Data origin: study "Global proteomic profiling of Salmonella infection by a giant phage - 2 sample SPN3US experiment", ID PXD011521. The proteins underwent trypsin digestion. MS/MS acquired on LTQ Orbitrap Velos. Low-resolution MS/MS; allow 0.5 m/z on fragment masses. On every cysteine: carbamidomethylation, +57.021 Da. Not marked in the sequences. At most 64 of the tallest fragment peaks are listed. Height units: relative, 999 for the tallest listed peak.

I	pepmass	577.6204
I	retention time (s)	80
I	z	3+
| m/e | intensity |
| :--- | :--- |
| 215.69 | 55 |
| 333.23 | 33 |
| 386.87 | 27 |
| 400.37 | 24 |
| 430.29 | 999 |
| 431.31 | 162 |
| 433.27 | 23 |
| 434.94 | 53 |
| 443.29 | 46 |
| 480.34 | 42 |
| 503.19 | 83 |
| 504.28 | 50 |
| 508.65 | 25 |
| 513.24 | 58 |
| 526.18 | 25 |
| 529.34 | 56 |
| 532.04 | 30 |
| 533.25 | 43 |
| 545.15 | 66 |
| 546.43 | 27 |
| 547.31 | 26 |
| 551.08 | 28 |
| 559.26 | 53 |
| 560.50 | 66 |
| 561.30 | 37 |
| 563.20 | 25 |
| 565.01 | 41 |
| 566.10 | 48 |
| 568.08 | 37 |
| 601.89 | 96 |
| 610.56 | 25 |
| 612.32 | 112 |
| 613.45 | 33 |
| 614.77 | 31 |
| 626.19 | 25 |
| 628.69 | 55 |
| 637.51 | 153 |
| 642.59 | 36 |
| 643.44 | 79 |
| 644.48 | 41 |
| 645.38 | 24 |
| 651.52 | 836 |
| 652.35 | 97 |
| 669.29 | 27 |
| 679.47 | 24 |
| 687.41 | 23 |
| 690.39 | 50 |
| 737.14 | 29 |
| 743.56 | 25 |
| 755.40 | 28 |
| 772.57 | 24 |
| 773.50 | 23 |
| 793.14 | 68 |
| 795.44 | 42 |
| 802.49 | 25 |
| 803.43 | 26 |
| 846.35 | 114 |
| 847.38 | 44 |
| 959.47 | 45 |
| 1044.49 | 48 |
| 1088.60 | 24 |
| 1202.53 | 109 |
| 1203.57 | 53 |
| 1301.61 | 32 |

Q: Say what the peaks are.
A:
m/z 430.29: y4 or b5
m/z 651.52: y12^2+ or b13^2+
m/z 846.35: b9
m/z 1202.53: b12
m/z 601.89: b12^2+
m/z 643.44: y6
m/z 529.34: y5
m/z 1203.57: b12 13C
m/z 690.39: b7
m/z 443.29: y8^2+
m/z 959.47: b10
m/z 847.38: b9 13C
m/z 480.34: b10^2+
m/z 644.48: y6 13C
m/z 333.23: y3
m/z 755.40: y7-NH3
m/z 743.56: b15^2+
m/z 1088.60: b11
m/z 772.57: y7

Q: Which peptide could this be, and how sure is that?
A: AGLGMMEGVLENVPSAR
Confidence: 0.99

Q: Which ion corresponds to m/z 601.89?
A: m/z: 601.89 | Ion: b12^2+ | Description: the first 12 residues (AGLGMMEGVLEN), charge 2+